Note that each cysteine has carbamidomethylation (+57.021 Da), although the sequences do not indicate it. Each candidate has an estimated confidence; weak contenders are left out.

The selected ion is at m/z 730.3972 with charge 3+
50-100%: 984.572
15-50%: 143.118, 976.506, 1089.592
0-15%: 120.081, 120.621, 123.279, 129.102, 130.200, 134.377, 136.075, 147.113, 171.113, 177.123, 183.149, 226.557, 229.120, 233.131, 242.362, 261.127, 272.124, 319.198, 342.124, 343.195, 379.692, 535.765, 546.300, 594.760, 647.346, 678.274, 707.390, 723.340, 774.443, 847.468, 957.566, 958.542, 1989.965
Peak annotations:
147.113,y1
319.198,y3
774.443,y8
984.572,y10
707.390,y14^2+
261.127,b2
546.300,b5
647.346,b6
129.102,y1-H2O
233.131,a2
143.118,IG-CO internal
171.113,IG internal
Peptide call: M[+15.9949]ITAITEQTTVPIGDAVIATK
Match confidence: 90%
Modified residues: oxidation on M1 | Elemental formula: C95H165N23O33S | Precursor mass error: +1.7 ppm | Explained intensity: 50% | Source protein: Glutamine-dependent NAD(+) synthetase (LOC113508446, A0A7E5X3T0) | Residues: 146-166 | Protein's organism: Trichoplusia ni | Measured neutral mass: 2188.170 Da | Residues whose order the peaks leave open: M1-I2, T3-I5, Q8-V11, P12-I13, G14-I18, A19-T20

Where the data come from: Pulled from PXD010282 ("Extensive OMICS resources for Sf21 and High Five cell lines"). Organisms in this study: Spodoptera frugiperda and Trichoplusia ni. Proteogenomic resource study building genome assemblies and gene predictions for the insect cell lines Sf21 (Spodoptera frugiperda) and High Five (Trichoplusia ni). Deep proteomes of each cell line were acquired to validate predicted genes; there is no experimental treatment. Sample conditions: strain: High Five; material: cells; extract: tryptic peptides, high pH reversed-phase prefractionated; method: MaxQuant Andromeda peak list, HCD FTMS. The protein sample was treated with trypsin for digestion. Multiply charged fragments may be listed at their singly charged m/z, since the data were charge-deconvoluted.